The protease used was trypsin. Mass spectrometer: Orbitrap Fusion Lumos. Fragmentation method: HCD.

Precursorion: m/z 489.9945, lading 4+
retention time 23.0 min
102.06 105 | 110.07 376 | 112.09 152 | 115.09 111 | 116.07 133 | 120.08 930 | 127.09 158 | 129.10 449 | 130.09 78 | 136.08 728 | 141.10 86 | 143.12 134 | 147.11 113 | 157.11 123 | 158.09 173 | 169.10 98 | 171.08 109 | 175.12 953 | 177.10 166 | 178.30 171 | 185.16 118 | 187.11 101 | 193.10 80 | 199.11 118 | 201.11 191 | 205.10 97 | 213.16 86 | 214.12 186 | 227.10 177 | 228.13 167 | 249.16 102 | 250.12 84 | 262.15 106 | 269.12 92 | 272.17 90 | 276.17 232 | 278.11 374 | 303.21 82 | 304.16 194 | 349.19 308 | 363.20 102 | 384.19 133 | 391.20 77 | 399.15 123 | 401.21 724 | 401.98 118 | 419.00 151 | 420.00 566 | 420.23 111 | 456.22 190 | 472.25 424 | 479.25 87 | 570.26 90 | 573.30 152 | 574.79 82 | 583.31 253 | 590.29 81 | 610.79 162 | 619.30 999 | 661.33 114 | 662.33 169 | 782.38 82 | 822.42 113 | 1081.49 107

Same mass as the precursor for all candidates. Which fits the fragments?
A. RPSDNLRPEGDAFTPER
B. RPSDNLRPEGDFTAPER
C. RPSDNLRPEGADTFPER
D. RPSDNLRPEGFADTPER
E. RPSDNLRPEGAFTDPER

B (RPSDNLRPEGDFTAPER).

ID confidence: high, 99%
Fragment matches: 619.30 b11++; 175.12 y1; 120.08 immonium F; 401.21 y3; 472.25 y4; 304.16 y2; 201.11 y3++; 456.22 b4; 227.10 int PE; 158.09 y1-NH3; 228.13 int NL; 610.79 b11-NH3++; 112.09 immonium R-NH3; 573.30 y5; 384.19 y3-NH3; 399.15 int PEGD; 157.11 y1-H2O; 199.11 int PE-CO; 822.42 b7-NH3; 420.23 b7++; 102.06 immonium E; 169.10 int AP; 570.26 b5; 141.10 int AP-CO